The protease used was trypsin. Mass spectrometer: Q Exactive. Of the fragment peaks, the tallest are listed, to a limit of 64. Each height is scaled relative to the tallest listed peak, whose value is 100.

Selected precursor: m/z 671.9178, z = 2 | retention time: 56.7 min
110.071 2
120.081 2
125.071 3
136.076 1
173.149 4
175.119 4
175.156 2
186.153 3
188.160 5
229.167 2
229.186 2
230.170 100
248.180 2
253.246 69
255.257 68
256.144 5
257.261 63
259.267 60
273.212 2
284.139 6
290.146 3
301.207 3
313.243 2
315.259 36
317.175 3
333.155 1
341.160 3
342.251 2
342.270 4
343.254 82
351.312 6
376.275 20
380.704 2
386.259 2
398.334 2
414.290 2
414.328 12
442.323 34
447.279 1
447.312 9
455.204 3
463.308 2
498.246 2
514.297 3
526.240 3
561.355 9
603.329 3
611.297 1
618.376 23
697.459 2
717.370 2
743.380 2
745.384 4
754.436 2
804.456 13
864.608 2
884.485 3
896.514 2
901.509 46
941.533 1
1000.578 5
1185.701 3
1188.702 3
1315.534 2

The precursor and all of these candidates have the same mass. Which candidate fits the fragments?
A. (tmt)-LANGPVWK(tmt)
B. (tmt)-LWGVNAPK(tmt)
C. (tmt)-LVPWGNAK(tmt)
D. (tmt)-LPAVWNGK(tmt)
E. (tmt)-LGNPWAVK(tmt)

Answer: C

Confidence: very high, 99%
Annotation: cleaved tag 230.170, a1 315.259, int(PWG) 341.160, b1 343.254, y1 376.275, a2 414.328, b2 442.323, y2 447.312, int(PWGN) 455.204, int(PWGNA) 526.240, y3 561.355, y4 618.376, y5 804.456, y6-NH3 884.485, b6 896.514, y6 901.509, y7 1000.578